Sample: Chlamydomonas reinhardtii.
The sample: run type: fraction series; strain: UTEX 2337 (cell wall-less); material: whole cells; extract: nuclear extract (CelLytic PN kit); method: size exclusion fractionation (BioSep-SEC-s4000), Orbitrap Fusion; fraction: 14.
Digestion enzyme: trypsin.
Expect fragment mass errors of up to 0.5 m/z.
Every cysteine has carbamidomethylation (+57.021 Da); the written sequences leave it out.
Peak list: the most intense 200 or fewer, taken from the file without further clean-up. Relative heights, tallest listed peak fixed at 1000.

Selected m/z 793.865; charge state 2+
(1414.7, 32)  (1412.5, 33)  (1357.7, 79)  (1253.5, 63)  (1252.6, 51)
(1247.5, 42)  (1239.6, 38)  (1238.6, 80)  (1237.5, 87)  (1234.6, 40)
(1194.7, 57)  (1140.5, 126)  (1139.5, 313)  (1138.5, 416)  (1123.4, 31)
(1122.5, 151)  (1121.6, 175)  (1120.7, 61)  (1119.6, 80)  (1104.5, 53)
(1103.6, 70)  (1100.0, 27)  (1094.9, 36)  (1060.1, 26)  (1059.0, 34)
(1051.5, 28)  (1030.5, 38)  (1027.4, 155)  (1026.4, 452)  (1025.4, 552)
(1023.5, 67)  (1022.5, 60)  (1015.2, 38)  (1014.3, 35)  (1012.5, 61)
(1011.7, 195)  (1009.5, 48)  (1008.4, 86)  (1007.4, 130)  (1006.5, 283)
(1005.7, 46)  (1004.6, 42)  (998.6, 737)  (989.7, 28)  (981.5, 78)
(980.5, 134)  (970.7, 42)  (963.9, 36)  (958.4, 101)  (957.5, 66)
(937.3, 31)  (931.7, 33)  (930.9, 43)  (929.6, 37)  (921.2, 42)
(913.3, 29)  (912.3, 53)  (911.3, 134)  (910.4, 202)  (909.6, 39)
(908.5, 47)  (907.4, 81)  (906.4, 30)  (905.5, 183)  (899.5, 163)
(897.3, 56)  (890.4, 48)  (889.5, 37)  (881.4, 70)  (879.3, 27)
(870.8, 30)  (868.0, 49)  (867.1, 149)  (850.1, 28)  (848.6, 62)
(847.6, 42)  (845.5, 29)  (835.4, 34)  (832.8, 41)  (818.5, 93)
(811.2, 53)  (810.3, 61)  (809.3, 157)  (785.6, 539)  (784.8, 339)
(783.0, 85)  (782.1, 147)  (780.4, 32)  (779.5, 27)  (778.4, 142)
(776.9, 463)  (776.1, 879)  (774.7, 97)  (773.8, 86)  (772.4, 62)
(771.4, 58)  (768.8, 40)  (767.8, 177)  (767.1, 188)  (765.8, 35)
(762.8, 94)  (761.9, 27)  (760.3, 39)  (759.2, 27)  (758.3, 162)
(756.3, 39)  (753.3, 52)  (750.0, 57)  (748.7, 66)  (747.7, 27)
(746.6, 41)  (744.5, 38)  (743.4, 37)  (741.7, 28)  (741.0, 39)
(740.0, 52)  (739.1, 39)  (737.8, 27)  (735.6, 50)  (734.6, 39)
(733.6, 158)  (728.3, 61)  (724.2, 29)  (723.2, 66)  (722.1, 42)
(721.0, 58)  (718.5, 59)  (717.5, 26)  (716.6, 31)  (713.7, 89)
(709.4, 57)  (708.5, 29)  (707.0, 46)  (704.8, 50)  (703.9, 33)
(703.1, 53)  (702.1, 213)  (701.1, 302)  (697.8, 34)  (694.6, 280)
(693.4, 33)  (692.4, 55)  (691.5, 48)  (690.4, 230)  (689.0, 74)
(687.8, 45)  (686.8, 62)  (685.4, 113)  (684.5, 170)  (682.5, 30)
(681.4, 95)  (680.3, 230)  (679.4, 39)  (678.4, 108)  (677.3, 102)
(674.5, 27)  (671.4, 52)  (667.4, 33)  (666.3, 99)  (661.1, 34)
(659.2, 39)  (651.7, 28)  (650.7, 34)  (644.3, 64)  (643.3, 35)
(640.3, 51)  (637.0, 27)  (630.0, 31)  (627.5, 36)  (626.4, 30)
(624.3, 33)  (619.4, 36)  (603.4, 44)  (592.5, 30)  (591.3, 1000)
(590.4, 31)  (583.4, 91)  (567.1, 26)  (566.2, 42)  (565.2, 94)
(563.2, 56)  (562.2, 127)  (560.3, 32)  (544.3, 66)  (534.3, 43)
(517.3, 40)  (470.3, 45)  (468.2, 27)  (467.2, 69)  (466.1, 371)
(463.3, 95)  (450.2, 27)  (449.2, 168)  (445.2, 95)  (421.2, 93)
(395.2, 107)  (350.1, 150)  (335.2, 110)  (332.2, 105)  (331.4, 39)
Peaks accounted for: y2 335.2, y3 466.1, y4 565.2, y5 680.3, y6 809.3, y7 910.4, y8 1025.4, y9 1138.5, y10 1237.5, y11(2+) 701.1, b3 350.1, b5 562.2, b6 677.3, b7 778.4, b8 907.4, b9 1022.5, b10 1121.6, b11 1252.6, b12 1412.5, b3-H2O 332.2, b5-H2O 544.3, b8-H2O 889.5, b10-H2O 1103.6, b11-H2O 1234.6, a4 421.2, a5 534.3, b4 or y3-NH3 449.2, precursor-H2O(2+) 784.8, y3 M+1 467.2, b5 M+1 563.2, y4 M+1 566.2, y5 M+1 681.4, b7 M+1 779.5, y6 M+1 810.3, b8 M+1 908.5, y7 M+1 911.3, y8 M+1 1026.4, b10-H2O M+1 1104.5, b10 M+1 1122.5, y9 M+1 1139.5, y10 M+1 1238.6
ID: VSYVLDTEDVMCR
Conf.: 99%
Alternatives: none
Modifications: only the fixed ones
Formula: C66H107N17O24S2
Calculated monoisotopic mass: 1585.7116 Da
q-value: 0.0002
Protein match: Histone deacetylase interacting domain-containing protein (CHLRE_03g180800v5, A0A2K3DXQ9)
Location: 1125-1137